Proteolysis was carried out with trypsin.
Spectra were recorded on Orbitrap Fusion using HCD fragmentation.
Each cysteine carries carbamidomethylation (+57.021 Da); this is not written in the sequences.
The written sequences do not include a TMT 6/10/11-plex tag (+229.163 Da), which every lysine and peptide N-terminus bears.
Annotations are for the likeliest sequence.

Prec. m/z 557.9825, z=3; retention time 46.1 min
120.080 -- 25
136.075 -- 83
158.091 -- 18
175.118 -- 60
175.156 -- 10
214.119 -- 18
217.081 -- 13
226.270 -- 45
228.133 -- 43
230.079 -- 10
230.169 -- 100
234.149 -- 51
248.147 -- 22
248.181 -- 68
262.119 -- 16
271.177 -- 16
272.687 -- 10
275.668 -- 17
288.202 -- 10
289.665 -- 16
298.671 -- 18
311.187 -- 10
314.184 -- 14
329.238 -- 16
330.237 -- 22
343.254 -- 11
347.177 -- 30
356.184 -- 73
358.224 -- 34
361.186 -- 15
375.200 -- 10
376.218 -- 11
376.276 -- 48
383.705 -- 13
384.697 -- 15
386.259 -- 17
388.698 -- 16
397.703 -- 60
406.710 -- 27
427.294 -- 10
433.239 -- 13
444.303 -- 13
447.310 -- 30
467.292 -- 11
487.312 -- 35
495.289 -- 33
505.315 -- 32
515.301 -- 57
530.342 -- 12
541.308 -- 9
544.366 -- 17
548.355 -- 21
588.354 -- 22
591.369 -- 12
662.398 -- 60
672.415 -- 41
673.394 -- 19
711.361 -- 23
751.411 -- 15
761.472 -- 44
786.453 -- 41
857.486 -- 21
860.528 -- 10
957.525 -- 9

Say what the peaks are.
y1 +R 175.118
y2 +I 288.202
y4 +FL 548.355
y5 +N 662.398
y6 +V 761.472
y7 +V 860.528
b1 +Q 358.224
b2 +H 495.289
b2 2+ 248.147
b3 2+ +T 298.671
b4 +D 711.361
b4 2+ 356.184
b5 2+ +T 406.710
y1-NH3 158.091
y2-NH3 271.177
y4-H2O 530.342
b3-H2O 2+ 289.665
b4-H2O 2+ 347.177
b5-H2O 2+ 397.703
a1 330.237
a2 467.292
internal-VNF 361.186
internal-NFL 375.200
immonium F 120.080
tag ion 230.169

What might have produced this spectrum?
QHTDTVVNFLIR
Confidence in the match: firm
Competing matches: nothing close

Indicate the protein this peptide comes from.
Transformation/transcription domain-associated protein (TRRAP, Q9Y4A5), residues 2092 to 2103.

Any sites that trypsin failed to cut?
It has none.

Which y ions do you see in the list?
y1, y2, y4, y5, y6 and y7.